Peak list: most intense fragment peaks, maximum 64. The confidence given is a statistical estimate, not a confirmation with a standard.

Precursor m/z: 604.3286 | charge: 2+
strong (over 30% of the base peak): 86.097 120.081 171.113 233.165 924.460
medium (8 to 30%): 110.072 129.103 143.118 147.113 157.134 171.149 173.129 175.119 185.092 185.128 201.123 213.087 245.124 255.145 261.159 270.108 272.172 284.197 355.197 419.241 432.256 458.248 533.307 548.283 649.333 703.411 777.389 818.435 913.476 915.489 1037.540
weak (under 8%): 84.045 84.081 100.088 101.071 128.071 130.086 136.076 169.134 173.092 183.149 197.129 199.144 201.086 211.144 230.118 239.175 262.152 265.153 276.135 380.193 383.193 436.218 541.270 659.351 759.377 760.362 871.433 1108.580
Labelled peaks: {"175.119": "y1", "272.172": "y2", "419.241": "y3", "548.283": "y4", "649.333": "y5", "777.389": "y6", "924.460": "y7", "1037.540": "y8", "1108.580": "y9", "171.113": "b2", "284.197": "b3", "255.145": "y2-17", "759.377": "y6-18", "760.362": "y6-17", "380.193": "y6-18^2", "143.118": "a2", "157.134": "internal AL-28", "185.128": "internal AL", "233.165": "internal LF-28", "261.159": "internal LF", "276.135": "internal FQ", "84.045": "immonium E-18", "86.097": "immonium L/I", "101.071": "immonium Q", "120.081": "immonium F"}
Putative IDs:
#1 VALFQTEFPR | 99%
Formula: C57H86N14O15
Precursor mass error: +2.4 ppm
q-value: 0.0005
Protein: Female germline-specific tumor suppressor gld-1 (gld-1, Q17339)
Residues the ladder does not order: none

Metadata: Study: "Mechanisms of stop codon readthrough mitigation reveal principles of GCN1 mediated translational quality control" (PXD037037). Species in the dataset: Caenorhabditis elegans and Homo sapiens. The protein sample was treated with trypsin for digestion. The fragmentation method was HCD, and the measurements were made on Q Exactive HF.